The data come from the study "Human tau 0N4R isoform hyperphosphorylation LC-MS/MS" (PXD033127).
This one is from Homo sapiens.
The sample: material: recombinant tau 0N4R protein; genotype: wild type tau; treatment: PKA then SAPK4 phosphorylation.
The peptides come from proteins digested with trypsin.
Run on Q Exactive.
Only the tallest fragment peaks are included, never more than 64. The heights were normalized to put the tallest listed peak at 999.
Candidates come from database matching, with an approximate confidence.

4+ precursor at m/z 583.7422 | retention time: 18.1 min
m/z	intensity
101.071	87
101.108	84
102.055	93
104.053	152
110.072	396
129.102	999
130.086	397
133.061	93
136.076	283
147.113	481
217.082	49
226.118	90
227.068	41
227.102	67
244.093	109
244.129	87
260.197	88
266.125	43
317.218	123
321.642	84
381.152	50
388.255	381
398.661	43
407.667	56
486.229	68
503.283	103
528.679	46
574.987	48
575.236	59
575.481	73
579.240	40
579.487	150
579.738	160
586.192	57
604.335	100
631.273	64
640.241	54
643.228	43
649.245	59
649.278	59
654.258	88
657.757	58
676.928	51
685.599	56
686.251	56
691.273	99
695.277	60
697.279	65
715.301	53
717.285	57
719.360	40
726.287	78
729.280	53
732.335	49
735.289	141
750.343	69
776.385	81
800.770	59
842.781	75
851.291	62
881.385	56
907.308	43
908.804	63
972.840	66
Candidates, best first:
* KDQGGYTMHQDQEGDTDAGLK with a calcium ion in place of two protons (+37.947 Da) (unlocalised)	high
Protein: Microtubule-associated protein tau (MAPT, P10636)
Residues: 24-44
Precursor neutral mass: 2330.940 Da
Interpreted peaks: 101.071 (imm Q); 101.108 (a1); 104.053 (imm M); 110.072 (imm H); 129.102 (y1-H2O); 130.086 (y1-NH3); 136.076 (imm Y); 147.113 (y1); 217.082 (internal-DT); 226.118 (b2-H2O); 227.102 (b2-NH3); 244.093 (internal-DQ); 244.129 (b2); 260.197 (y2); 266.125 (internal-HQ); 317.218 (y3); 381.152 (internal-HQD); 388.255 (y4); 486.229 (b5); 503.283 (y5); 579.240 (precursor-H2O^4); 579.487 (precursor-NH3^4); 579.738 (precursor-NH3^4 M+1); 604.335 (y6); 631.273 (b11^2); 649.245 (y12-NH3^2); 654.258 (y18^3); 657.757 (y12^2); 717.285 (y13-H2O^2); 719.360 (y7); 726.287 (y13^2); 729.280 (b20^3); 732.335 (b7-H2O); 735.289 (y20^3); 750.343 (b7); 776.385 (y8); 881.385 (b8); 972.840 (b17^2)